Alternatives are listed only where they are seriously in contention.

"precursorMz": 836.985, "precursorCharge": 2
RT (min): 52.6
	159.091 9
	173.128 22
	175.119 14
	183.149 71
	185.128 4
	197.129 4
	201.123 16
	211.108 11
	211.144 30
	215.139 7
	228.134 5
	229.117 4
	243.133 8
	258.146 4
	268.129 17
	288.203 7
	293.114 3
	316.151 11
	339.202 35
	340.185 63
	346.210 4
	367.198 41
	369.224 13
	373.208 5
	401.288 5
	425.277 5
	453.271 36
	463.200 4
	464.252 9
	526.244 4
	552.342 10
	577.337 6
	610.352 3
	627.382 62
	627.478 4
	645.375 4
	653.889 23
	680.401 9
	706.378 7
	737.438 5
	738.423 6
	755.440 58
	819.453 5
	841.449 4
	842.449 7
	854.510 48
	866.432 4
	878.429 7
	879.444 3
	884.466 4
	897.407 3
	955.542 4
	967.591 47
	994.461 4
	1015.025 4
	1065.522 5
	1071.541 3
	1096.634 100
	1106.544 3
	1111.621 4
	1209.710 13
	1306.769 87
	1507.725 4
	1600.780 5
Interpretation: IN[-17.0265]GVPIELVQPEILR
Reliability: toss-up, 60%
Close rivals: something else (toss-up, 40%)
Measured neutral mass: 1671.955 Da
Identified fragments:
| m/z | ion |
|---|---|
| 175.12 | y1 |
| 288.20 | y2 |
| 401.29 | y3 |
| 627.38 | y5 |
| 755.44 | y6 |
| 854.51 | y7 |
| 967.59 | y8 |
| 1096.63 | y9 |
| 1209.71 | y10 |
| 1306.77 | y11 |
| 653.89 | y11²⁺ |
| 211.11 | b2 |
| 268.13 | b3 |
| 367.20 | b4 |
| 464.25 | b5 |
| 577.34 | b6 |
| 706.38 | b7 |
| 819.45 | b8 |
| 610.35 | y5-NH3 |
| 737.44 | y6-H2O |
| 645.38 | y11-NH3²⁺ |
| 339.20 | a4 |
| 183.15 | int. PI-CO |
| 197.13 | int. VP |
| 211.14 | int. PI |
| 215.14 | int. IE-CO |
| 228.13 | int. VQ |
| 243.13 | int. IE |
| 340.19 | int. PIE |
| 453.27 | int. PIEL |
| 552.34 | int. PIELV |
| 680.40 | int. PIELVQ |

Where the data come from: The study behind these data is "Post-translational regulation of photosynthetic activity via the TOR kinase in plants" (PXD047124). This one is from Nicotiana benthamiana. The sample: material: leaf; treatment: biotin labelling; time: 2 h; extract: streptavidin enrichment of biotinylated proteins. Protease: trypsin. Which instrument and fragmentation? Q Exactive and HCD.